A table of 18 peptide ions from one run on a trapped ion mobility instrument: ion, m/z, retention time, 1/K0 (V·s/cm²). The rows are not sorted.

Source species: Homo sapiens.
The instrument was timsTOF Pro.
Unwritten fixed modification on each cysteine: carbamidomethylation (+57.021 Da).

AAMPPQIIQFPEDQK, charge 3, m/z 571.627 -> 1/K0 0.811, RT 67.9 min
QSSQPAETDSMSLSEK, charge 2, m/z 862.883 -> 1/K0 1.075, RT 33.6 min
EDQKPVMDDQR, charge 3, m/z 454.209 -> 1/K0 0.799, RT 16.7 min
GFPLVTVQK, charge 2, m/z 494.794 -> 1/K0 0.843, RT 52.7 min
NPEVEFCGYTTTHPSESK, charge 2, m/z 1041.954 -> 1/K0 1.238, RT 41.2 min
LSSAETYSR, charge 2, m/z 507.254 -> 1/K0 0.850, RT 19.6 min
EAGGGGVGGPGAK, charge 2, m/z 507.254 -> 1/K0 0.832, RT 7.5 min
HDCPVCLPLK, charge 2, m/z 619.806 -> 1/K0 0.944, RT 42.3 min
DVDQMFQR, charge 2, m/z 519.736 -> 1/K0 0.849, RT 43.7 min
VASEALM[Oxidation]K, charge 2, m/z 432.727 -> 1/K0 0.779, RT 16.7 min
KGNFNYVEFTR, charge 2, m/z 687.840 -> 1/K0 0.996, RT 43.0 min
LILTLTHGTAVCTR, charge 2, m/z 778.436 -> 1/K0 1.108, RT 49.8 min
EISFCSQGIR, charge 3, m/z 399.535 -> 1/K0 0.769, RT 21.9 min
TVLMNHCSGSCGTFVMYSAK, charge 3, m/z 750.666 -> 1/K0 1.010, RT 50.6 min
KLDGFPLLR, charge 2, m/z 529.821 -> 1/K0 0.883, RT 57.4 min
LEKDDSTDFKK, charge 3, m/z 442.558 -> 1/K0 0.762, RT 14.6 min
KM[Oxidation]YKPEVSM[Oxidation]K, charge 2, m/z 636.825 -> 1/K0 0.953, RT 21.2 min
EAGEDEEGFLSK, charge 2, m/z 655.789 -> 1/K0 0.948, RT 39.4 min